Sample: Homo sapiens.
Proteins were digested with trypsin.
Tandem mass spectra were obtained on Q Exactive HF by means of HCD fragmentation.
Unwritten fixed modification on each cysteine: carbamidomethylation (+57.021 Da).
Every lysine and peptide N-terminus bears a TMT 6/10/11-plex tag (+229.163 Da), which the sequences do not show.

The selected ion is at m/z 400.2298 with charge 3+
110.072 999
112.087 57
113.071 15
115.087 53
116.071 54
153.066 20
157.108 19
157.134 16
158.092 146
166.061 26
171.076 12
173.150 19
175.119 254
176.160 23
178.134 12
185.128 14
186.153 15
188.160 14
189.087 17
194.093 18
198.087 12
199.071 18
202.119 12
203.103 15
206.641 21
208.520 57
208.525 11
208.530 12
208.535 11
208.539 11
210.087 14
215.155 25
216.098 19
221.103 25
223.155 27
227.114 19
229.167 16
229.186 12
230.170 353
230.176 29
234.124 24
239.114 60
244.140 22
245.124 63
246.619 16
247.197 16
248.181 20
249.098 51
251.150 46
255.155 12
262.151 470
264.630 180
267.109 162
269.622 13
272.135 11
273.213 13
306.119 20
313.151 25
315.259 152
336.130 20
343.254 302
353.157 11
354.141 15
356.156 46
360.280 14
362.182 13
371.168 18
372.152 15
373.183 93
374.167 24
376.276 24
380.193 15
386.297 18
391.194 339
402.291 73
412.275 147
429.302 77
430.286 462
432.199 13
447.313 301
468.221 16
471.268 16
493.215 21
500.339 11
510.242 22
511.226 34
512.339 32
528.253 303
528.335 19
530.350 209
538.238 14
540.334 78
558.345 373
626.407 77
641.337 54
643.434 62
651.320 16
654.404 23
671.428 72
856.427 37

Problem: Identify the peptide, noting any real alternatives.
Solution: LSQLHESR
Match confidence: 99%
Next best: none close

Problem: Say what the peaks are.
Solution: immonium H at 110.07; y_2 at 262.15; b_2 at 430.29; b_3 at 558.35; cleaved tag at 230.17; y_3 at 391.19; y_4 at 528.25; b_1 at 343.25; y_1 at 175.12; a_3 at 530.35; y_4 2+ at 264.63; int. HE at 267.11; a_1 at 315.26; b_2-H2O at 412.28; y_1-NH3 at 158.09; y_3-H2O at 373.18; b_3-H2O at 540.33; a_2 at 402.29; b_4 at 671.43; y_2-NH3 at 245.12; a_4 at 643.43; int. HE-CO at 239.11; immonium R-NH3 at 112.09; y_5 at 641.34; int. HE-H2O at 249.10; int. LH at 251.15; y_7 at 856.43; y_4-NH3 at 511.23; int. LH-CO at 223.16; y_3-NH3 at 374.17; b_4-NH3 at 654.40; y_2-H2O at 244.14; y_4-H2O at 510.24; int. HES-H2O at 336.13; y_1-H2O at 157.11; int. SQ at 216.10; int. LHE at 380.19; int. HES at 354.14; int. LHE-H2O at 362.18; int. SQ-H2O at 198.09

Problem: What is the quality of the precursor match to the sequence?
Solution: Referenced to the computed m/z of 400.2296, the error is +0.6 ppm.

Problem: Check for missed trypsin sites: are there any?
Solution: No, none.

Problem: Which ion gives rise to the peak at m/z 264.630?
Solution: The ion y_4 2+ accounts for m/z 264.630: the last 4 residues (HESR), charge 2+.